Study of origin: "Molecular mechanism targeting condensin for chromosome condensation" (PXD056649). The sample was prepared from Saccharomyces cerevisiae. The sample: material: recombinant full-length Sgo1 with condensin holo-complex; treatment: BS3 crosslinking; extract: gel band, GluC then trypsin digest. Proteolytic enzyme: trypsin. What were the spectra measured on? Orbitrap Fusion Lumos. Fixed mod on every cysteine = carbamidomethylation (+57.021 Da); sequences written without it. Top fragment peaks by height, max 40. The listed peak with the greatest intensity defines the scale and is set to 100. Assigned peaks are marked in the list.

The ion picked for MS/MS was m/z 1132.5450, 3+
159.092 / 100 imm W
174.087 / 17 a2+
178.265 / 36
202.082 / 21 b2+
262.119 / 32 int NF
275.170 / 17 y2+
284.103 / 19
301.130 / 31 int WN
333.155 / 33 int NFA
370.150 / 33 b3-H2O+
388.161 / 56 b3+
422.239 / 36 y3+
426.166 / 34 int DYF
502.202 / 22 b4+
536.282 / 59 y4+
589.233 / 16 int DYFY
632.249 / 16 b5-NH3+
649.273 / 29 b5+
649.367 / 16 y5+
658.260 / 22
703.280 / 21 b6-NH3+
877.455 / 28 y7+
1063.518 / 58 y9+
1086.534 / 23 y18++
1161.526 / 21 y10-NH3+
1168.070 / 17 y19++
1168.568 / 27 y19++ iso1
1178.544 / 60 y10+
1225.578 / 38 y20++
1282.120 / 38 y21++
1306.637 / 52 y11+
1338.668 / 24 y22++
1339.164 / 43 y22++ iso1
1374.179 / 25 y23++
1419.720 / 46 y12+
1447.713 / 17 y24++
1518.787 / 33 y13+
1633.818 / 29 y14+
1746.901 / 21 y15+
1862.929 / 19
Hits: {"NSWNFALIDYFYDLDVLKDGENNINFQK": 0.99}
Modifications: none
Elemental formula: C157H223N37O48
Share of listed intensity explained: 93%
Cleavages seen: 21 of 27
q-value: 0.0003
Protein: Condensin complex subunit 2 (BRN1, P38170)
Position in protein: 47-74
Measured neutral mass: 3394.613 Da
Residues the ladder does not order: N1-S2, F11-D13, G20-E21, Q27-K28